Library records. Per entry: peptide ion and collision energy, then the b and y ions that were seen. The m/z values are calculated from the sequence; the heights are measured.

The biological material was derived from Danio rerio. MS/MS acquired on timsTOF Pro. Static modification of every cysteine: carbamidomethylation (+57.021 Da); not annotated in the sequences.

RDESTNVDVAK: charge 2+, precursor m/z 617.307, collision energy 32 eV
218.150(32) y(2)
272.135(45) b(2)
317.218(74) y(3)
401.178(32) b(3)
432.245(36) y(4)
488.210(38) b(4)
645.357(14) y(6)
703.301(48) b(6)
746.404(11) y(7)
802.369(47) b(7)
917.396(100) b(8)
962.479(24) y(9)
1016.464(24) b(9)
1087.501(37) b(10)

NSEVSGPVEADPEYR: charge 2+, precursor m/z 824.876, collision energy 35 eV
202.082(46) b(2)
331.125(56) b(3)
338.182(26) y(2)
430.193(100) b(4)
467.225(23) y(3)
517.225(44) b(5)
564.278(73) y(4)
574.247(34) b(6)
671.299(27) b(7)
679.305(13) y(5)
750.342(39) y(6)
770.368(29) b(8)
879.384(27) y(7)
899.411(21) b(9)
970.448(7) b(10)
978.453(7) y(8)
1075.505(15) y(9)
1085.475(16) b(11)
1132.527(7) y(10)
1219.559(34) y(11)
1318.627(17) y(12)

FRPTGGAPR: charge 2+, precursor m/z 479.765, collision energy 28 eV
272.172(42) y(2)
304.177(62) b(2)
343.209(36) y(3)
400.230(32) y(4)
401.230(62) b(3)
457.252(68) y(5)
558.299(67) y(6)
559.299(33) b(5)
616.320(72) b(6)
655.352(100) y(7)
687.357(74) b(7)

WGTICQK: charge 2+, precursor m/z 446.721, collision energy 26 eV
244.108(32) b(2)
275.171(61) y(2)
345.156(40) b(3)
435.202(73) y(3)
458.240(26) b(4)
548.286(95) y(4)
618.270(39) b(5)
649.334(38) y(5)
706.355(100) y(6)
746.329(21) b(6)